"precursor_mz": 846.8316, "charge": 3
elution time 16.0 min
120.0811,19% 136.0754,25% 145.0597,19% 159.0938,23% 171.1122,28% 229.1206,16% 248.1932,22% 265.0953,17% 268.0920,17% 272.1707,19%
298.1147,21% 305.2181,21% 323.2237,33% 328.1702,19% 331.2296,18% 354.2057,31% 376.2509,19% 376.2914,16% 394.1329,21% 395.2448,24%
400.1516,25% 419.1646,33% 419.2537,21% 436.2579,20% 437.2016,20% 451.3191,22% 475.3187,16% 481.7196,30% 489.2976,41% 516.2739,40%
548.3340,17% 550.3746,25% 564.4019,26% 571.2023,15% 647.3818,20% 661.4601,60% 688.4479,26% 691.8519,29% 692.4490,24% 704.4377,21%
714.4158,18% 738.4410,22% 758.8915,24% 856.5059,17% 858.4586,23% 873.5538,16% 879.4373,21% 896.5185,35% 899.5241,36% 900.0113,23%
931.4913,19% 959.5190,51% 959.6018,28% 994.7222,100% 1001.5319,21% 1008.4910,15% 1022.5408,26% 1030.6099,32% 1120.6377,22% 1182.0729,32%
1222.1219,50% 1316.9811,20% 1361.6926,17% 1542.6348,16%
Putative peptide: [+304.2071]-NPTLFIFAENDVVIPLK[+304.2071], 45%
What each peak is:
mz,ion
120.08,immonium F
331.23,y3++
419.25,b1
451.32,y1
564.40,y2
661.46,y3
896.52,y13-NH3++
1120.64,b7-NH3

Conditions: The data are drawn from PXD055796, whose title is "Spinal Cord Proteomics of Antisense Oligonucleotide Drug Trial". Source species: Homo sapiens. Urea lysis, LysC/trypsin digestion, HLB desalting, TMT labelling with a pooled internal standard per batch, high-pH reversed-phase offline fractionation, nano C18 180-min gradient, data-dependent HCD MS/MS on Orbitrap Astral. The sample: run type: fraction series; material: spinal cord tissue; extract: high-pH reversed-phase peptide fraction; fraction: 25. The peptides result from digestion with trypsin. For these measurements the instrument was Orbitrap Astral and fragmentation was done by HCD.